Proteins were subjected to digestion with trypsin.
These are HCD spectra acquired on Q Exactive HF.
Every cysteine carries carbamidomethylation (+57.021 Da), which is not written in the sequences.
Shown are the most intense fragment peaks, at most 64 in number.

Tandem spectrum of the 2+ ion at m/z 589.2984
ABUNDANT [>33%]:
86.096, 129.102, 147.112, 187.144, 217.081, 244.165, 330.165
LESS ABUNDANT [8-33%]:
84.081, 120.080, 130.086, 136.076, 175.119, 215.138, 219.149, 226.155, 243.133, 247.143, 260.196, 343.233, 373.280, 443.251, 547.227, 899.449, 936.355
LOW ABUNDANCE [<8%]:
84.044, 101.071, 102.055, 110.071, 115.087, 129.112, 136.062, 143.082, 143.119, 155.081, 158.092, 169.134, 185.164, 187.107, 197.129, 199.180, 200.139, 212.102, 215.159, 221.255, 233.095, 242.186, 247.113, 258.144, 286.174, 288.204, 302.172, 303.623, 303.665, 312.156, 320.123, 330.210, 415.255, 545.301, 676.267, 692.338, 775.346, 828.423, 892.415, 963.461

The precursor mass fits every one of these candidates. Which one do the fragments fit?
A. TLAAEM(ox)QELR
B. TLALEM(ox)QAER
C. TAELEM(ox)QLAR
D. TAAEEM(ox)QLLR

Select A (TLAAEM(ox)QELR). Count of matched b and y ions: 8 for A, 5 for B, 1 for C and 2 for D.

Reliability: near certain
Marked peaks: y1 (175.119) | y2 (288.204) | y4 (545.301) | y5 (692.338) | y7 (892.415) | y8 (963.461) | b2 (215.138) | b3 (286.174) | y1-NH3 (158.092) | y7-CH4SO (828.423) | b2-H2O (197.129) | a2 (187.144) | E-H2O immonium (84.044) | L/I immonium (86.096) | Q immonium (101.071) | E immonium (102.055) | R immonium (129.112)